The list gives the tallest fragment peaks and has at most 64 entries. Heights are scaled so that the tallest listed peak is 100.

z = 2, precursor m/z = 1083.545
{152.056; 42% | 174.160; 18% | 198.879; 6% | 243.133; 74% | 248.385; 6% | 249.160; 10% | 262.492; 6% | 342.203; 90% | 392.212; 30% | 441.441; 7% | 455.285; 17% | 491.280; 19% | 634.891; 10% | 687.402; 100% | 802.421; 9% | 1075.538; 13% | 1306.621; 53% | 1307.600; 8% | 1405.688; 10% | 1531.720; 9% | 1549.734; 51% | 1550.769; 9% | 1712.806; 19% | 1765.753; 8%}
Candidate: LEVLYGSVTESADDPVVGTSK
Conf.: highly likely
PTMs: none; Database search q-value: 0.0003; Residues the ladder does not order: L1-E2, Y5-E10, S11-D13, P15-V16, G18-K21
Ion assignments: 687.402 = y7+, 342.203 = b3+, 243.133 = b2+, 392.212 = y4+, 491.280 = y5+, 455.285 = b4+, 1075.538 = y11+, 1531.720 = y16-NH3+, 802.421 = y8+

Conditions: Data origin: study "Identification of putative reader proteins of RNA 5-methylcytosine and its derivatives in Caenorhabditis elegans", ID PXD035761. Biological source: Caenorhabditis elegans. Recorded for this sample: material: whole worm lysate, RNA bait pulldown; time: gravid adult; medium: NGM plates with E. coli HB101. enzyme=trypsin. Instrument = Q Exactive. Peaks come from MaxQuant's processed lists, in which most multiply charged fragments are given as 1+.